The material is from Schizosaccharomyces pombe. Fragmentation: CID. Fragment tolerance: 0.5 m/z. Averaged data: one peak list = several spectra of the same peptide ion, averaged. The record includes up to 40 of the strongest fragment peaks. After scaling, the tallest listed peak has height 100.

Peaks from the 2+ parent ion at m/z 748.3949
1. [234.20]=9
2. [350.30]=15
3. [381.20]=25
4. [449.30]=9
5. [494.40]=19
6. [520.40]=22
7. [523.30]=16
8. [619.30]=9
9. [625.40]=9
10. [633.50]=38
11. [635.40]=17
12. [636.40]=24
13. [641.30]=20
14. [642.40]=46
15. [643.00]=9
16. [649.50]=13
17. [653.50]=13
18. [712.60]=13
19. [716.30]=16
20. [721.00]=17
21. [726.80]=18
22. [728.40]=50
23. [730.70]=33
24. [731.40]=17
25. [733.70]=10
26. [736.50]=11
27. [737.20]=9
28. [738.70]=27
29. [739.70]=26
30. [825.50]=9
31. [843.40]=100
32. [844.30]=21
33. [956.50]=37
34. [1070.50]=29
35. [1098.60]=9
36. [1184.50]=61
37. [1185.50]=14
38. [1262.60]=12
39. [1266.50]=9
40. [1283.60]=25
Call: VLVNNLDSFLM[Oxidation]SK
Reliability: 99%
Mods: oxidation on M11 | Chemical formula: C66H110N16O21S | Monoisotopic mass: 1494.7752 Da | Explained intensity: 67% | Bonds covered: 10 of 12 | From protein: Probable octanoyltransferase (SPAC4F10.05c, O36017) | Organism: Schizosaccharomyces pombe
Interpreted peaks:
234.20 y2
381.20 y3
494.40 y4
641.30 y5
728.40 y6
843.40 y7
956.50 y8
1070.50 y9
1184.50 y10
1283.60 y11
642.40 y11^2
653.50 b6
1262.60 b11
633.50 y11-18^2
523.30 b5-17
635.40 b6-18
636.40 b6-17
1098.60 b10-17
625.40 a6
844.30 y7 isotope
1185.50 y10 isotope